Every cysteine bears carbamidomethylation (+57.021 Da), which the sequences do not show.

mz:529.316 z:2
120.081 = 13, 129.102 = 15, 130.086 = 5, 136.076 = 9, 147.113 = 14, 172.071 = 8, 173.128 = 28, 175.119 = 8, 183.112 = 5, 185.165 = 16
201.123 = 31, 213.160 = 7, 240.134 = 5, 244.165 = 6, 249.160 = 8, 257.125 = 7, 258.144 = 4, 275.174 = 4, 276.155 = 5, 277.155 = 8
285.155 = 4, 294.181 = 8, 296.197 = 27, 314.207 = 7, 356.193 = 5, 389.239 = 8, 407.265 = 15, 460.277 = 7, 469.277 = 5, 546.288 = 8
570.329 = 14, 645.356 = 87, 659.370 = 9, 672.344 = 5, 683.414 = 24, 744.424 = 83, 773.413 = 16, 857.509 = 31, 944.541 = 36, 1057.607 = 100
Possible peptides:
1) LSIVGQAIEK (0.99)
Modifications: none
Formula: C47H84N12O15
Explained intensity: 63%
Precursor neutral mass: 1056.617 Da
Order taken from the database: G5-Q6
Peak labels:
120.081 = 13 <unknown>, 129.102 = 15 <y1-H2O+>, 130.086 = 5 <y1-NH3+>, 136.076 = 9 <unknown>, 147.113 = 14 <y1+>, 172.071 = 8 <unknown>, 173.128 = 28 <a2+>, 175.119 = 8 <unknown>, 183.112 = 5 <b2-H2O+>, 185.165 = 16 <int IV-CO>
201.123 = 31 <b2+>, 213.160 = 7 <int IV>, 240.134 = 5 <unknown>, 244.165 = 6 <unknown>, 249.160 = 8 <unknown>, 257.125 = 7 <int GQA>, 258.144 = 4 <y2-H2O+>, 275.174 = 4 <unknown>, 276.155 = 5 <y2+>, 277.155 = 8 <unknown>
285.155 = 4 <int VGQ>, 294.181 = 8 <unknown>, 296.197 = 27 <b3-H2O+>, 314.207 = 7 <b3+>, 356.193 = 5 <int VGQA>, 389.239 = 8 <y3+>, 407.265 = 15 <unknown>, 460.277 = 7 <y4+>, 469.277 = 5 <unknown>, 546.288 = 8 <unknown>
570.329 = 14 <y5-H2O+>, 645.356 = 87 <y6+>, 659.370 = 9 <unknown>, 672.344 = 5 <unknown>, 683.414 = 24 <unknown>, 744.424 = 83 <y7+>, 773.413 = 16 <unknown>, 857.509 = 31 <y8+>, 944.541 = 36 <y9+>, 1057.607 = 100 <unknown>

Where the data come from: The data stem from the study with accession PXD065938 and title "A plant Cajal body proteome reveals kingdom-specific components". Derived from Nicotiana benthamiana. Sample conditions: material: leaf nuclear fractions and isolated Cajal bodies; extract: fluorescence-activated sorted nuclei and particles, crosslink reversed; method: label-free, Orbitrap Exploris 480, top20 HCD; pooled peak list. Enzyme: trypsin. Charge deconvolution was applied to those fragments whose charge was readable.